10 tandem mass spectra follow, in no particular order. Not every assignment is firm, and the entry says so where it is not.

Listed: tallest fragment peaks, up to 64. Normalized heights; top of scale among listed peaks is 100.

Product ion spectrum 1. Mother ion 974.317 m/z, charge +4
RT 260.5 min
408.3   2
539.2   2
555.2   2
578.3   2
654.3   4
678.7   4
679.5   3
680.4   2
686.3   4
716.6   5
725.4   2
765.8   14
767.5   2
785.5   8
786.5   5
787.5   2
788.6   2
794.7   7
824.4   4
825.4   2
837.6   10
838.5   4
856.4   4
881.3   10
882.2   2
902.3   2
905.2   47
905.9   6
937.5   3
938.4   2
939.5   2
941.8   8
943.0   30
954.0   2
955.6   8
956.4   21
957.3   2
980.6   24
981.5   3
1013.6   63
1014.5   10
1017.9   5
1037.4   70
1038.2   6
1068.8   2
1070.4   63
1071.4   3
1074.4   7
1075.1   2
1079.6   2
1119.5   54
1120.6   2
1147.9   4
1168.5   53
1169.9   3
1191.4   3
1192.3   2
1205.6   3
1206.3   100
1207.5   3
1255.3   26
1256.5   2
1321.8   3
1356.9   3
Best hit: [TMT6plex]-TVQETPSTFETLLK[TMT6plex]LFSFLALLVAVFFIFL via the M+1 peak
Chance of being right: 90%
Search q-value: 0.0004; Protein match: Flavin-containing monooxygenase 1 (Fmo1, P36365)
Ion assignments:
  686.3 y5
  785.5 y6
  856.4 y7
  1068.8 y9
  788.6 b5
  1074.4 b15^2
  1147.9 b16^2
  1191.4 b17^2
  1356.9 b20^2
  767.5 y6-H2O
  937.5 y8-H2O
  786.5 y6 iso1

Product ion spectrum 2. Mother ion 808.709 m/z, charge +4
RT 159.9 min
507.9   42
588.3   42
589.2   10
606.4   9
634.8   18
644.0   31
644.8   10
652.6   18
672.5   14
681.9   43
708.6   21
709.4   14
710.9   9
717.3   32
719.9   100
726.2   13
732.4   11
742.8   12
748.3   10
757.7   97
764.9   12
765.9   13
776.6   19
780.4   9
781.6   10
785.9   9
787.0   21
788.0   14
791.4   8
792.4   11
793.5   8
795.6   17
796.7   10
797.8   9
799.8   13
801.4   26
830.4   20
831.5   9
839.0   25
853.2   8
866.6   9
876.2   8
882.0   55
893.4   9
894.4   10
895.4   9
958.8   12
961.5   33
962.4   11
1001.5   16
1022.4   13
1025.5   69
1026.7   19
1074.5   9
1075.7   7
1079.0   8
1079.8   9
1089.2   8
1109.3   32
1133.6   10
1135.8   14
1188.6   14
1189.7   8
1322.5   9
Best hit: [TMT6plex]-QALK[TMT6plex]DTSK[TMT6plex]PC[Carbamidomethyl]LINIMIEPQSTR via the M+1 peak
Chance of being right: 99%
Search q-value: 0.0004; Protein match: 2-hydroxyacyl-CoA lyase 1 (Hacl1, Q8CHM7)
Ion assignments:
  588.3 y5
  717.3 y6
  830.4 y7
  961.5 y8
  1074.5 y9
  1188.6 y10
  1109.3 y17^2
  507.9 b5^2
  780.4 b8^2
  644.0 b11^3
  1022.4 b12^2
  681.9 b12^3
  1079.0 b13^2
  719.9 b13^3
  1135.8 b14^2
  757.7 b14^3
  1322.5 b17^2
  882.0 b17^3
  589.2 y5 iso1
  831.5 y7 iso1
  962.4 y8 iso1
  1075.7 y9 iso1
  1189.7 y10 iso1

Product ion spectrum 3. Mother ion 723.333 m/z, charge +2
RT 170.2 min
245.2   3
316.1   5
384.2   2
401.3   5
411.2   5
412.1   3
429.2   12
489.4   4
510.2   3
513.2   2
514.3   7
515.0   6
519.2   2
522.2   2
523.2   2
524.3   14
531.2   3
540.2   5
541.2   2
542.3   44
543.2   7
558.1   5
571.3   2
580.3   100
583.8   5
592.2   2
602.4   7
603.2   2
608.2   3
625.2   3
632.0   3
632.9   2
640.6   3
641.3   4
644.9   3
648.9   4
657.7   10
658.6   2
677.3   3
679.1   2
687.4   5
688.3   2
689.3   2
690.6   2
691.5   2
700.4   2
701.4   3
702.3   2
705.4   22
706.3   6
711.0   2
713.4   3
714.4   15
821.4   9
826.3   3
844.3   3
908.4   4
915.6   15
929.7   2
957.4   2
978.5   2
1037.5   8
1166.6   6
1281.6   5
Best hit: [TMT6plex]-DVVDYSEENF
Chance of being right: 90%
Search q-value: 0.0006; Protein match: V-type proton ATPase subunit B, brain isoform (Atp6v1b2, P62815); Peptide ends: one end was not made by the enzyme
Ion assignments:
  625.2 y5
  821.4 b5
  908.4 b6
  1037.5 b7
  1166.6 b8
  608.2 y5-NH3
  714.4 parent-H2O^2

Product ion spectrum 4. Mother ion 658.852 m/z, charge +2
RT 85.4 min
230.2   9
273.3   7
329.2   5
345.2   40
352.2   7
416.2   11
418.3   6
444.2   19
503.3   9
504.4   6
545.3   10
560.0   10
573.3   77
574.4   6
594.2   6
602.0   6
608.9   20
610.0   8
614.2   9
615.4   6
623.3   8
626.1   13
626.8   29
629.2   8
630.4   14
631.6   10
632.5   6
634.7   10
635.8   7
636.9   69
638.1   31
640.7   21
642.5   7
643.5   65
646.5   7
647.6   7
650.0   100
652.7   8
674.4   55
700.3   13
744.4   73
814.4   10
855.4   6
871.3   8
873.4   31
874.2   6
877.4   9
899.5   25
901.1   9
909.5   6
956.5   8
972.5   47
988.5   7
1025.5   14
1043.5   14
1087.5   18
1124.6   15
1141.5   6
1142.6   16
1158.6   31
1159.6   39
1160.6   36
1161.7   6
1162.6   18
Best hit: [TMT6plex]-DVETPQGSVR
Chance of being right: 99%
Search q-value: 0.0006; Protein match: Dimethylglycine dehydrogenase, mitochondrial (Dmgdh, Q63342); Peptide ends: one end was not made by the enzyme
Ion assignments:
  418.3 y4
  643.5 y6
  744.4 y7
  873.4 y8
  972.5 y9
  345.2 b1
  444.2 b2
  573.3 b3
  674.4 b4
  899.5 b6
  956.5 b7
  1043.5 b8
  1142.6 b9
  855.4 y8-H2O
  1025.5 b8-H2O
  1124.6 b9-H2O
  416.2 a2
  545.3 a3
  646.5 a4
  650.0 parent-H2O^2
  574.4 b3 iso1

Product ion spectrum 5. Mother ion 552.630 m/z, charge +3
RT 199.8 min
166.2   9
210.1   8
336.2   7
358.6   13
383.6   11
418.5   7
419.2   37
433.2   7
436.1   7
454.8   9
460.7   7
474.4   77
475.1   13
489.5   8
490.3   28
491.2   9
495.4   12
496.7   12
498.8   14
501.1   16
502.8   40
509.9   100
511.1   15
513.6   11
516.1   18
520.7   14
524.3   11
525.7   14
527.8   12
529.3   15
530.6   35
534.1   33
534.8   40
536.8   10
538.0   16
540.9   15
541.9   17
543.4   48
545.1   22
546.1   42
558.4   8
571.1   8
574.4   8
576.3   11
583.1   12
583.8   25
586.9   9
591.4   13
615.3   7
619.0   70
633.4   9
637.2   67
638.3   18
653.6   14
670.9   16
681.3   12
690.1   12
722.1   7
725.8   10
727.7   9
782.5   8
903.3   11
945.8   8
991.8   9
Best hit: [TMT6plex]-EIFAQEAFAPFR via the M+1 peak
Chance of being right: 35%
Ion assignments:
  419.2 y3
  210.1 y3^2
  490.3 y4
  637.2 y5
  690.1 b4
  474.4 b6^2
  509.9 b7^2
  619.0 b9^2
  574.4 b8-H2O^2
  583.1 b8^2 or y10-H2O^2
  546.1 parent-H2O^3
  491.2 y4 iso1
  638.3 y5 iso1

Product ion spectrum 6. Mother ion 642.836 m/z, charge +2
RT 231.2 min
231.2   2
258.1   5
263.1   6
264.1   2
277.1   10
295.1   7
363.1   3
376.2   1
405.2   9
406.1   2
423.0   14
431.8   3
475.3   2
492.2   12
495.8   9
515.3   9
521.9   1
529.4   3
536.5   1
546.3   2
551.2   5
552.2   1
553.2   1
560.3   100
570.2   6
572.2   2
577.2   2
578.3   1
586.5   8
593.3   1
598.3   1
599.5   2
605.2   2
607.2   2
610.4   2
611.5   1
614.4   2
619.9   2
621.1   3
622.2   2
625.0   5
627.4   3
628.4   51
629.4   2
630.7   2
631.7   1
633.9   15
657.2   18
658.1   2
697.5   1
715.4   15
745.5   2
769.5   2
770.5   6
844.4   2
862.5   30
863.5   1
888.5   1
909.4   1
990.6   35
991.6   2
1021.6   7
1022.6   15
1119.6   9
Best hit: [TMT6plex]-DGLISFQEF
Chance of being right: 99%
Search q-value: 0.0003; Protein match: Electrogenic aspartate/glutamate antiporter SLC25A13, mitochondrial (Slc25a13, F1LZW6); Peptide ends: one end was not made by the enzyme
Ion assignments:
  295.1 y2
  423.0 y3
  570.2 y4
  657.2 y5
  770.5 y6
  515.3 b3
  628.4 b4
  715.4 b5
  862.5 b6
  990.6 b7
  1119.6 b8
  277.1 y2-H2O
  405.2 y3-H2O
  633.9 parent-H2O^2
  629.4 b4 iso1
  658.1 y5 iso1
  863.5 b6 iso1
  991.6 b7 iso1

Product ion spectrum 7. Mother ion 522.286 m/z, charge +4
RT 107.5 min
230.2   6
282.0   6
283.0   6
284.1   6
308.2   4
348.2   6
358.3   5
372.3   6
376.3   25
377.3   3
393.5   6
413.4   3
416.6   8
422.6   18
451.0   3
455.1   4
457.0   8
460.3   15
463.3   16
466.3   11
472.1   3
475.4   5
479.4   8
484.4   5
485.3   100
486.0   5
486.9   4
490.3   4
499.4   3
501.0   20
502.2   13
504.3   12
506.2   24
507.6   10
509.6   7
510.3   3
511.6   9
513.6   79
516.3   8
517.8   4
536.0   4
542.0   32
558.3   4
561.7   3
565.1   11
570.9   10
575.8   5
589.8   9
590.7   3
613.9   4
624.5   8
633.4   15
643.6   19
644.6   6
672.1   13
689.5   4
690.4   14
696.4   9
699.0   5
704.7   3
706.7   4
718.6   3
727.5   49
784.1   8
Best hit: [TMT6plex]-TNLHFQAHSMGLGSK[TMT6plex]
Chance of being right: 99%
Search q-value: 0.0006; Protein match: Pyruvate carboxylase, mitochondrial (Pc, P52873); Peptide ends: one end was not made by the enzyme
Ion assignments:
  376.3 y1
  463.3 y2
  690.4 y5
  696.4 y11^2
  558.3 b3
  589.8 b8^2
  727.5 b11^2
  485.3 b11^3
  542.0 b13^3
  502.2 y3-H2O
  624.5 b9-H2O^2
  633.4 y4 or b9^2
  377.3 y1 iso1

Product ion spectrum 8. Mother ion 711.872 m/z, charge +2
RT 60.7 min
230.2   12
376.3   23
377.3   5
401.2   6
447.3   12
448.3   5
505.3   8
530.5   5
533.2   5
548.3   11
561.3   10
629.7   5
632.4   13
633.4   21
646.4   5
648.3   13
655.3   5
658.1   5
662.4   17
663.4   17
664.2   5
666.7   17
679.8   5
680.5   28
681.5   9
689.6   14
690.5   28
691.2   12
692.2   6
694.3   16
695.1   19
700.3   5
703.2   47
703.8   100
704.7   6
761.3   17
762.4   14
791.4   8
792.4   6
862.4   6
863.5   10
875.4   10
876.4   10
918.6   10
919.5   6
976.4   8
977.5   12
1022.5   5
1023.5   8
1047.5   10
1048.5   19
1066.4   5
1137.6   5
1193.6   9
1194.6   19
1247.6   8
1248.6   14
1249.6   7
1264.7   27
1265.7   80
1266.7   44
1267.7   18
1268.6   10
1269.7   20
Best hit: [TMT6plex]-GNC[Carbamidomethyl]AENTAK[TMT6plex]
Chance of being right: 99%
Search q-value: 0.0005; Protein match: Acetyl-CoA acetyltransferase, mitochondrial (Acat1, P17764); Peptide ends: one end was not made by the enzyme
Ion assignments:
  376.3 y1
  447.3 y2
  548.3 y3
  662.4 y4
  791.4 y5
  862.4 y6
  1022.5 y7
  401.2 b2
  561.3 b3
  632.4 b4
  761.3 b5
  875.4 b6
  976.4 b7
  1047.5 b8
  530.5 y3-H2O
  533.2 a3
  703.2 parent-H2O^2
  703.8 parent-NH3^2
  377.3 y1 iso1

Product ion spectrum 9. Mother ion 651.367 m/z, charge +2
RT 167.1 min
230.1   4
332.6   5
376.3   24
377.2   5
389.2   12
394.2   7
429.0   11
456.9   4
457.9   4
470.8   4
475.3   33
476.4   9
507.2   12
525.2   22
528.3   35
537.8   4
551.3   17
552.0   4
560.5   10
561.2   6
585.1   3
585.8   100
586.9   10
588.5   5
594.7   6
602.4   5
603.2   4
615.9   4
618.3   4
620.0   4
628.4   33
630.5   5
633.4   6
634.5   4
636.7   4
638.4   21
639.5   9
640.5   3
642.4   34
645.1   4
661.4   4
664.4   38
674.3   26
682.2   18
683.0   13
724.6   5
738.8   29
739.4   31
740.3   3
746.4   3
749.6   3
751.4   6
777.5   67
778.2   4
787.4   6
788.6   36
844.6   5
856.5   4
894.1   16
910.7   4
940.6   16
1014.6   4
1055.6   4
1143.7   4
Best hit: [TMT6plex]-HALIIYDDL
Chance of being right: 99%
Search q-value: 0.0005; Peptide ends: one end was not made by the enzyme
Ion assignments:
  525.2 y4
  638.4 y5
  751.4 y6
  551.3 b3
  664.4 b4
  777.5 b5
  389.2 b5^2
  940.6 b6
  1055.6 b7
  528.3 b7^2
  585.8 b8^2
  507.2 y4-H2O
  642.4 parent-H2O^2
  639.5 y5 iso1

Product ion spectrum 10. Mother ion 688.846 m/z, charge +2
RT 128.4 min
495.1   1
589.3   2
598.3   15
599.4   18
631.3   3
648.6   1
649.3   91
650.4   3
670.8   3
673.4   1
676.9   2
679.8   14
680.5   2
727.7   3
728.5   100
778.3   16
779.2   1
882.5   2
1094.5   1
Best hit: [TMT6plex]-QAGIEPGPDTY
Chance of being right: 90%
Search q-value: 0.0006; Protein match: Leucine-rich PPR motif-containing protein, mitochondrial (Lrpprc, Q5SGE0); Peptide ends: one end was not made by the enzyme
Ion assignments:
  649.3 y6
  778.3 y7
  599.4 b4
  728.5 b5
  882.5 b7
  1094.5 b9
  631.3 y6-H2O
  679.8 parent-H2O^2
  650.4 y6 iso1
  779.2 y7 iso1

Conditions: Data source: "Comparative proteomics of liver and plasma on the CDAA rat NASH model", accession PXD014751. The sample material stems from Rattus norvegicus. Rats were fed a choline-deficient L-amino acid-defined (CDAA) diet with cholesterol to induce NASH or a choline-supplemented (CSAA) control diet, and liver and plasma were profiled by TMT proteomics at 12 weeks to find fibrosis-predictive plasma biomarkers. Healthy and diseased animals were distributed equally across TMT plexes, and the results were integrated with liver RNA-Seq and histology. Experimental condition: strain: Han Wistar (RjHan:WI); time: 12 weeks on diet; diet: CDAA and CSAA animals mixed in one TMT plex. The protein sample was treated with trypsin for digestion. Instrument: Orbitrap Fusion Lumos, CID. Low-resolution MS/MS; allow 0.5 m/z on fragment masses.